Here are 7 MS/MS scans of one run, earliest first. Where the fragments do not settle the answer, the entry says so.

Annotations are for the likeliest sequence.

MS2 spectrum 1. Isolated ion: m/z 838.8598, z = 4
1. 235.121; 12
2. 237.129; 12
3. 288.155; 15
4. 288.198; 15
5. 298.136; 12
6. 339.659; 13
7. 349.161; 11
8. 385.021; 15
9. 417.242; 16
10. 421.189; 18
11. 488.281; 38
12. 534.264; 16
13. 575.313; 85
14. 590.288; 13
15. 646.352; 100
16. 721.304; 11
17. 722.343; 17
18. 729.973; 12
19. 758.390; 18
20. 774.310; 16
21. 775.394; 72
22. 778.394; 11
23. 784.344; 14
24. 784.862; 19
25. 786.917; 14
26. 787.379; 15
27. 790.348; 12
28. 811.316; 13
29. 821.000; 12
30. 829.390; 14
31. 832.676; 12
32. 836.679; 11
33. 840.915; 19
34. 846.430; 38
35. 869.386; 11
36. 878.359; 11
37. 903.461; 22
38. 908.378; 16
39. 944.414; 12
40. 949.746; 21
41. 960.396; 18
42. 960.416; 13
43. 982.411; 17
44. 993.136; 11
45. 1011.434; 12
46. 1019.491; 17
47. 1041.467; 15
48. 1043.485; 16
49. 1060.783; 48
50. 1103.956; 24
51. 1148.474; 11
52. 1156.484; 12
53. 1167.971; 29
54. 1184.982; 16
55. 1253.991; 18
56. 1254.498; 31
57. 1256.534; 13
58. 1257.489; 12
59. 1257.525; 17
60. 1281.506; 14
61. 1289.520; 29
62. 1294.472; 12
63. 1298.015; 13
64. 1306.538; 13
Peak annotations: 288.198 = y2, 417.242 = y3, 488.281 = y4, 575.313 = y5, 646.352 = y6, 775.394 = y7, 846.430 = y8, 903.461 = y9, 1156.484 = y21++, 1256.534 = y23++, 1060.783 = y29+++, 421.189 = b8++, 1041.467 = b10, 982.411 = b18++, 1103.956 = b20++, 1253.991 = b23++, 1289.520 = b24++, 829.390 = y8-NH3, 235.121 = internal PH, 534.264 = internal PHVAE, 1254.498 = b23++ isotope
Top hit: TAM[Oxidation]STPHVAEPAEN[Deamidated]EHDEQDENGAEASAELR (prob. 0.45); else TAM[Oxidation]STPHVAEPAENEHDEQDEN[Deamidated]GAEASAELR (prob. 0.25); else TAM[Oxidation]STPHVAEPAENEHDEQ[Deamidated]DENGAEASAELR (prob. 0.05); else another sequence or form (prob. 0.25)
Observed mass: 3351.410 Da

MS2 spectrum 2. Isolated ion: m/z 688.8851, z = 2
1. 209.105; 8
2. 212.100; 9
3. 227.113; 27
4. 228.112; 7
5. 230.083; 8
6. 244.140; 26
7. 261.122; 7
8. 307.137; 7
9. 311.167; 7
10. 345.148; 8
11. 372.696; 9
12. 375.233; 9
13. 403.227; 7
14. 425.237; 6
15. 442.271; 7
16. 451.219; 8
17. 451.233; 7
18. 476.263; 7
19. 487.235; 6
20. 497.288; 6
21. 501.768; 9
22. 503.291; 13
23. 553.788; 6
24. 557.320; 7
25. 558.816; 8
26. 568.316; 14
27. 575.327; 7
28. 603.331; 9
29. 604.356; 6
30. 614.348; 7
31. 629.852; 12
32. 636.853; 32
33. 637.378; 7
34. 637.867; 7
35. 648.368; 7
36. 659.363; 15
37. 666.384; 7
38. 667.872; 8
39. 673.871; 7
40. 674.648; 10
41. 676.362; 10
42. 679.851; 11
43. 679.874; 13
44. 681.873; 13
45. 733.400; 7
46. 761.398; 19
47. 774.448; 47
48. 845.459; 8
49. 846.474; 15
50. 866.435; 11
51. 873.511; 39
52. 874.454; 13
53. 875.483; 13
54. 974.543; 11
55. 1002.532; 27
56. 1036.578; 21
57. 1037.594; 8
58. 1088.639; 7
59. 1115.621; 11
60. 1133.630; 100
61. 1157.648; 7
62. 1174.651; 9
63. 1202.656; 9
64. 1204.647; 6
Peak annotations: 375.233 = y3, 503.291 = y4, 774.448 = y7, 873.511 = y8, 1036.578 = y9, 1133.630 = y10, 244.140 = b2, 603.331 = b5, 761.398 = b7, 1002.532 = b9, 501.768 = b9++, 1115.621 = b10, 1202.656 = b11, 558.816 = y10-NH3++, 636.853 = y11-NH3++, 227.113 = b2-NH3, 487.235 = b4-NH3, 575.327 = a5, 733.400 = a7, 974.543 = a9, 1174.651 = a11, 679.874 = p-H2O++, 261.122 = internal PY
Top hit: SRPYVASLQLSR (prob. 0.99)
Elemental formula: C60H101N19O18
Matched intensity: 57%
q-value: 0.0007
Protein match: Myeloblastin (Prtn3, Q61096)
Observed mass: 1375.756 Da

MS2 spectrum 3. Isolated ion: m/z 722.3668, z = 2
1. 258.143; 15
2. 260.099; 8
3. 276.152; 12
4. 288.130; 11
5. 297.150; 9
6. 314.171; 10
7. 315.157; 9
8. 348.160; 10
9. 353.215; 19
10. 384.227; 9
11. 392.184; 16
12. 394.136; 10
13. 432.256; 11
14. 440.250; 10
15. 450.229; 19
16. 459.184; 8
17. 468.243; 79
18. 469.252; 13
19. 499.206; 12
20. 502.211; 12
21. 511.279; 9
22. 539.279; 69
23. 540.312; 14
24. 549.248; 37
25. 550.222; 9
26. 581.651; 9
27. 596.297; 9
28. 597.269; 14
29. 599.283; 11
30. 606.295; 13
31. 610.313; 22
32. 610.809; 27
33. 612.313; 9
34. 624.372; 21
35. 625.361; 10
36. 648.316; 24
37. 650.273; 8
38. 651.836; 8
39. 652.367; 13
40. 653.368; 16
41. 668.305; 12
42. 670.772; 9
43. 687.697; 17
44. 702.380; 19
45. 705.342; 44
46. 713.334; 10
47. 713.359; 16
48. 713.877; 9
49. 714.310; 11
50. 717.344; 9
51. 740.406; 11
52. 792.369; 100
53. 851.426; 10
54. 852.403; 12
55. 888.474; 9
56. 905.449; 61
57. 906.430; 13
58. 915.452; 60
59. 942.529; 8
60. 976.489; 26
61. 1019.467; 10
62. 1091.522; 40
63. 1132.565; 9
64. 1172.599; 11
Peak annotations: 276.152 = y2, 549.248 = y5, 648.316 = y6, 705.342 = y7, 792.369 = y8, 905.449 = y9, 976.489 = y10, 1091.522 = y11, 610.313 = y12++, 353.215 = b3, 468.243 = b4, 539.279 = b5, 652.367 = b6, 258.143 = y2-H2O, 450.229 = b4-H2O, 440.250 = a4, 624.372 = a6, 713.359 = p-H2O++, 610.809 = y12++ isotope
Top hit: [Glu->pyro-Glu]-EIKDAISGVGTDEK (prob. 0.75); else another sequence or form (prob. 0.25)
Observed mass: 1442.719 Da

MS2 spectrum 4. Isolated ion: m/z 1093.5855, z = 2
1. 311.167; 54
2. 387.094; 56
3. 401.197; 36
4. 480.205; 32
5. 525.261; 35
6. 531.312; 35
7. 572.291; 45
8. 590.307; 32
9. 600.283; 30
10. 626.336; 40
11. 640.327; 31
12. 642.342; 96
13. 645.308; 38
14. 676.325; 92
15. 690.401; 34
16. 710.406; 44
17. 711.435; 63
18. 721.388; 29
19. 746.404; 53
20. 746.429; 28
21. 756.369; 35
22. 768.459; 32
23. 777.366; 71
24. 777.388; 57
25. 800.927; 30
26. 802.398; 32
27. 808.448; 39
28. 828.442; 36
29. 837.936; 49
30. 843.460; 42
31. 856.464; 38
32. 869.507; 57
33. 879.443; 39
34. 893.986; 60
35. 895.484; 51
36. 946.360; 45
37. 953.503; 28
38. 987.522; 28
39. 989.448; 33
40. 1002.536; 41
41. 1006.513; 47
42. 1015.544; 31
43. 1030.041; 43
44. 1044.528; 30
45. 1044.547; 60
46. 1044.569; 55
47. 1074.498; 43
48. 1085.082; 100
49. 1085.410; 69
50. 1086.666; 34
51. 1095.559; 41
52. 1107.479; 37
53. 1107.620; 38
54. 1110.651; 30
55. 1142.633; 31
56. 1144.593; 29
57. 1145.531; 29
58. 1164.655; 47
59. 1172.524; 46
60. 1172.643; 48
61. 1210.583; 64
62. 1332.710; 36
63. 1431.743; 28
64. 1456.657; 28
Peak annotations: none
Top hit: no reliable match
Observed mass: 2185.156 Da

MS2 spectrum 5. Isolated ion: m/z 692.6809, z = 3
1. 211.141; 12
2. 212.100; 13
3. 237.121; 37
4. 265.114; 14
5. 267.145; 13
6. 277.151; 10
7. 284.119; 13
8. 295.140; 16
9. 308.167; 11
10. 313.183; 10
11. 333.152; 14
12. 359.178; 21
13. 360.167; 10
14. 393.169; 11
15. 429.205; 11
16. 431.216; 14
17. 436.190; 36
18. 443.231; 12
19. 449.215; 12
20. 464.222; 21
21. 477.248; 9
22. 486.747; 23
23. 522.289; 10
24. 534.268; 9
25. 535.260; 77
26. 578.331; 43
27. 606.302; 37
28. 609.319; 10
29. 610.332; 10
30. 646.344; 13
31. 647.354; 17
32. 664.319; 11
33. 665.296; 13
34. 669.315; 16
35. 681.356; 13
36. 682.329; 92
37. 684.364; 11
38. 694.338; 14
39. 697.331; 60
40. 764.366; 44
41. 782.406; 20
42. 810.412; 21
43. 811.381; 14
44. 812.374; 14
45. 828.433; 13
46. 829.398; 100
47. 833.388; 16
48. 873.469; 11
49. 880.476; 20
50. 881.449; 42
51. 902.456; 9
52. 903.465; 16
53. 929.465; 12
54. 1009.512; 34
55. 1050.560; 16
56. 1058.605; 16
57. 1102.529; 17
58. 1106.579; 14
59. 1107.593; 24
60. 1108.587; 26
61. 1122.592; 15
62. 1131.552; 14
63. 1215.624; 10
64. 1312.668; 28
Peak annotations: 464.222 = y3, 535.260 = y4, 682.329 = y5, 829.398 = y6, 1102.529 = y9, 1215.624 = y10, 1312.668 = y11, 665.296 = b7, 333.152 = b7++, 764.366 = b8, 431.216 = b9++, 360.167 = y2-NH3, 664.319 = y5-H2O, 811.381 = y6-H2O, 812.374 = y6-NH3, 212.100 = b3-H2O, 1131.552 = b12-NH3, 436.190 = internal PNSH
Top hit: ASAPNSHVPLSSVFFASW[Oxidation]R (prob. 0.40); else another sequence or form (prob. 0.60)
Observed mass: 2075.021 Da

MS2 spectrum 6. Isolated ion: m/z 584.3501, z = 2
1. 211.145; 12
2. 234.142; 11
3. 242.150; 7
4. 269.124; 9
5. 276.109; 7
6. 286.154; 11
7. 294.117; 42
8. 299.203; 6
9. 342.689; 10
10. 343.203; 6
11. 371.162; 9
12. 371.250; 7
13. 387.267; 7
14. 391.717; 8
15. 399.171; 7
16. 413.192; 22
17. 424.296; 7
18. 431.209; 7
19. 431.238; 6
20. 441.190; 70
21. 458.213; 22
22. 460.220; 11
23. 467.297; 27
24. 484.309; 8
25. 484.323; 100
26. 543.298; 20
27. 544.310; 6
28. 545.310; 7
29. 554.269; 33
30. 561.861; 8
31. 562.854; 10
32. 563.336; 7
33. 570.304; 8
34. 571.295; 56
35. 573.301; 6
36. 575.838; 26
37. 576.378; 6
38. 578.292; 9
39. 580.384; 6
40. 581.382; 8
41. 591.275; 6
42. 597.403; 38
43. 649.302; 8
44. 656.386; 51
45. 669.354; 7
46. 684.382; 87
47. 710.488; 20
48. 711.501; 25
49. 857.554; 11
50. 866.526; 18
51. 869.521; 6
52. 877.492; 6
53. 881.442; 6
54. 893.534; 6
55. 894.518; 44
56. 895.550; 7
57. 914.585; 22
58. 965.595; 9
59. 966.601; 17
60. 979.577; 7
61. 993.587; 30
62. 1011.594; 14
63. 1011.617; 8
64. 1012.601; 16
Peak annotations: 387.267 = y3, 484.323 = y4, 597.403 = y5, 299.203 = y5++, 710.488 = y6, 857.554 = y7, 914.585 = y8, 1011.594 = y9, 458.213 = b4, 571.295 = b5, 286.154 = b5++, 684.382 = b6, 342.689 = b6++, 894.518 = b8, 993.587 = b9, 467.297 = y4-NH3, 580.384 = y5-NH3, 294.117 = b3-NH3, 441.190 = b4-NH3, 554.269 = b5-NH3, 877.492 = b8-NH3, 543.298 = a5, 656.386 = a6, 866.526 = a8, 965.595 = a9, 575.838 = p-NH3++, 211.145 = internal LP, 1012.601 = y9 isotope
Top hit: RN[Ammonia-loss]GFLLPLVR (prob. 0.75); else another sequence or form (prob. 0.25)
Observed mass: 1166.686 Da

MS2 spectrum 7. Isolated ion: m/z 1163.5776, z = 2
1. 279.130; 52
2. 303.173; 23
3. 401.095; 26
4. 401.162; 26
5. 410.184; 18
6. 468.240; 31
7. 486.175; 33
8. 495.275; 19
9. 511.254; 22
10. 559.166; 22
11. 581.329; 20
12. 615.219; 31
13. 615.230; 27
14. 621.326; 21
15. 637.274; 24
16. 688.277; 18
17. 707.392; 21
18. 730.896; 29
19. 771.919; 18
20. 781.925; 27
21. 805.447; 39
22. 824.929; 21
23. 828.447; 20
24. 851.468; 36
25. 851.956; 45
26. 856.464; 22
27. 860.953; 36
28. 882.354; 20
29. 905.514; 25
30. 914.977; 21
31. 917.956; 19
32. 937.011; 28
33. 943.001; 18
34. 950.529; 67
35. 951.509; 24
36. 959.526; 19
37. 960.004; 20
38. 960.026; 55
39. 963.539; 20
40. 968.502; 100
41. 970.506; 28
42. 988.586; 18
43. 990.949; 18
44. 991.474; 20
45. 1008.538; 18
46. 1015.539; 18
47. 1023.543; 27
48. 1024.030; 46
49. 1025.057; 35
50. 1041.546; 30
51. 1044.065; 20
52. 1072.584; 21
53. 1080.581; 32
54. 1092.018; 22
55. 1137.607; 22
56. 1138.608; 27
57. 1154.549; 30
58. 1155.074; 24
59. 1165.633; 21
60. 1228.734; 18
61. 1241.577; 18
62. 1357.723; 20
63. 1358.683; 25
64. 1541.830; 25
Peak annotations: 468.240 = y4, 581.329 = y5, 1041.546 = y9, 1541.830 = y14, 856.464 = y16++, 963.539 = y18++, 401.095 = b3, 615.230 = b5, 1023.543 = y9-H2O, 882.354 = b8-H2O, 1154.549 = p-H2O++, 1155.074 = p-NH3++
Top hit: C[Pyro-carbamidomethyl]PC[Carbamidomethyl]LTGLDVTGKPVYTLTYGK (prob. 0.30); else another sequence or form (prob. 0.70)
Observed mass: 2325.141 Da

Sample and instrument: Sample organism: Mus musculus. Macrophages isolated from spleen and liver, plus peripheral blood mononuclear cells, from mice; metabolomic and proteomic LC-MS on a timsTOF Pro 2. Sample conditions: material: spleen macrophages; health: beta-thalassemia; genotype: Hbbth3/+ (heterozygous beta1/beta2 globin deletion). Proteins were digested with trypsin. Acquisition instrument: timsTOF Pro 2.